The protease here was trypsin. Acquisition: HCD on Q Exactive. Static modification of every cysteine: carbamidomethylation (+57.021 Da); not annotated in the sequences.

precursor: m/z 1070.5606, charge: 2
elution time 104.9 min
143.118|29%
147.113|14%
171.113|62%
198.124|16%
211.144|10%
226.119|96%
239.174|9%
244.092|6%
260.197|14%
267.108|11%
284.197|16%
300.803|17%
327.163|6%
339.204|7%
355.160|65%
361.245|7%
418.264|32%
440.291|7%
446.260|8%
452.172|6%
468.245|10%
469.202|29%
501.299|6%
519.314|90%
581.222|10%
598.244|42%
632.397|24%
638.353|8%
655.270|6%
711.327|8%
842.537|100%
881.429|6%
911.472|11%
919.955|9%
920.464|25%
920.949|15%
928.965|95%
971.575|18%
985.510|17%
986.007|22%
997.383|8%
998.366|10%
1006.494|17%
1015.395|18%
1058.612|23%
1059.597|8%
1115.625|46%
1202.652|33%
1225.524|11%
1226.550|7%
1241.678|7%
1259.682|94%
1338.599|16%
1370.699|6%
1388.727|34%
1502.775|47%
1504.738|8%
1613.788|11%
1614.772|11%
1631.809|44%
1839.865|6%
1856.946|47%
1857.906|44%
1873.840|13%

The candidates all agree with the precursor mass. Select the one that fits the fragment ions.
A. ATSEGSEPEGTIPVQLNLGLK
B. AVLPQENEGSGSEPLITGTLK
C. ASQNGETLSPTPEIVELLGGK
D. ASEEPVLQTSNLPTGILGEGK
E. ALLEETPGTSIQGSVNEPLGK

B: AVLPQENEGSGSEPLITGTLK. Count the b and y ions that match: 2 for A, 22 for B, 1 for C, 1 for D and 1 for E.

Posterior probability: 99%
Fragment annotation: 147.113 y1 | 260.197 y2 | 361.245 y3 | 418.264 y4 | 519.314 y5 | 632.397 y6 | 842.537 y8 | 971.575 y9 | 1058.612 y10 | 1115.625 y11 | 1202.652 y12 | 1259.682 y13 | 1388.727 y14 | 1502.775 y15 | 1631.809 y16 | 1856.946 y18 | 928.965 y18++ | 985.510 y19++ | 171.113 b2 | 284.197 b3 | 638.353 b6 | 881.429 b8 | 501.299 y5-H2O | 1241.678 y13-H2O | 1370.699 y14-H2O | 1613.788 y16-H2O | 1614.772 y16-NH3 | 919.955 y18-H2O++ | 143.118 a2 | 198.124 int. PQ-CO | 211.144 int. LP | 226.119 int. PQ | 244.092 int. EN | 339.204 int. LPQ | 355.160 int. PQE | 468.245 int. LPQE | 469.202 int. PQEN | 598.244 int. PQENE | 655.270 int. PQENEG | 986.007 y19++ isotope